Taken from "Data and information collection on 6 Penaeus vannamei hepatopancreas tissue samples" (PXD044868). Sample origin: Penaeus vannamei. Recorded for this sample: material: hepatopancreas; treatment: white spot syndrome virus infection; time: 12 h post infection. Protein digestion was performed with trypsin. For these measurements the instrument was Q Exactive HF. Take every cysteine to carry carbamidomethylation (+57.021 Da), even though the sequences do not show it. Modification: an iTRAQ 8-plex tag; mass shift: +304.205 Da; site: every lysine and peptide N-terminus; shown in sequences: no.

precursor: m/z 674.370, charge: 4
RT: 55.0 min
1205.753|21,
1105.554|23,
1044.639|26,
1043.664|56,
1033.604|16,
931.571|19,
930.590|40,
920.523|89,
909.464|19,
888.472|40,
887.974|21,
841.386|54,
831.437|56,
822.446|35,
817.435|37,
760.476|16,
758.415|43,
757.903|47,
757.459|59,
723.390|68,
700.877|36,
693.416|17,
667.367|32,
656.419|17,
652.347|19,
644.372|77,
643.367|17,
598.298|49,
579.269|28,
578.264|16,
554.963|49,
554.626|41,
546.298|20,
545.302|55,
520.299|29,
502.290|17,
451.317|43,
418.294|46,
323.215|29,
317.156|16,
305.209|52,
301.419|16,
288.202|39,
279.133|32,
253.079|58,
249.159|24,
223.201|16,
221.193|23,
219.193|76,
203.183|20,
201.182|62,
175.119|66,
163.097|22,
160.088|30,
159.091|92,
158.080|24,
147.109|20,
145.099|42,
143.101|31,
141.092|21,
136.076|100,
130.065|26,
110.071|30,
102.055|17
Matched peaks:
y1: 175.119
y2: 288.202
y4: 545.302
y5: 644.372
y6: 757.459
y7: 920.523
y8: 1033.604
b3: 520.299
b4: 667.367
b7++: 643.367
b8++: 700.877
b9++: 757.903
b10++: 831.437
b11++: 887.974
b3-H2O: 502.290
b10-H2O++: 822.446
Imm-E: 102.055
Imm-Y: 136.076
cleaved tag: 305.209
b11++ 13C: 888.472
Peptide: GGTFADKDNFLYLVQELR
Confidence in the match: confident
Modifications: only the fixed ones
Theoretical neutral mass: 2693.4638 Da
Bonds covered: 12 of 17
Precursor neutral mass: 2693.451 Da